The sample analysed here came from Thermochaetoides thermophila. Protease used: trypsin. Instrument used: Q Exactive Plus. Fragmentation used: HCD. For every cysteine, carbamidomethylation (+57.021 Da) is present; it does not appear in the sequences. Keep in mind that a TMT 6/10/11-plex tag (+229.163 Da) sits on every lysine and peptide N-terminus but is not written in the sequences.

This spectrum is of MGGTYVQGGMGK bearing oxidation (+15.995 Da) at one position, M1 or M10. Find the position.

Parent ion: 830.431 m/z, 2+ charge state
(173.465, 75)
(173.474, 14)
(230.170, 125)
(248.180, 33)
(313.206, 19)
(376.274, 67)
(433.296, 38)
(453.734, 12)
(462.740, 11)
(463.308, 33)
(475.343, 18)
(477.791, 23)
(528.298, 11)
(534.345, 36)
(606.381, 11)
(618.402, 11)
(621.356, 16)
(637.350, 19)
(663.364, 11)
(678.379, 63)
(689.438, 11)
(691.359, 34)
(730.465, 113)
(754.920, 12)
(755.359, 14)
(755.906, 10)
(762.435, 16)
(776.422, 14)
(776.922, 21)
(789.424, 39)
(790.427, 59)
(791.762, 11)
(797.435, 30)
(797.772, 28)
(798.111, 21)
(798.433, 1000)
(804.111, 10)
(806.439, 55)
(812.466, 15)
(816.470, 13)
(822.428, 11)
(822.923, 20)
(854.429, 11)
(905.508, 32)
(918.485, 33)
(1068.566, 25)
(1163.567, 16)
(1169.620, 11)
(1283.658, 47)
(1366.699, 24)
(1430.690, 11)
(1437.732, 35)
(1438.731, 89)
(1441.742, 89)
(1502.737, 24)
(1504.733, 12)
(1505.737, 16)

The peptide is M(ox)GGTYVQGGMGK, with the modification on M1. On the basis of y5 at 678.379, y6 at 806.439 and y11 at 1283.658, the site that fits is M1, not M10.

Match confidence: 99%
Peak identities: 376.274 is y1 | 433.296 is y2 | 621.356 is y4 | 678.379 is y5 | 806.439 is y6 | 905.508 is y7 | 1068.566 is y8 | 1169.620 is y9 | 1283.658 is y11 | 755.359 is b5 | 854.429 is b6 | 528.298 is b4-CH4SO | 691.359 is b5-CH4SO | 790.427 is b6-CH4SO | 918.485 is b7-CH4SO | 1163.567 is b10-CH4SO | 798.433 is prec-CH4SO(2+) | 230.170 is tag ion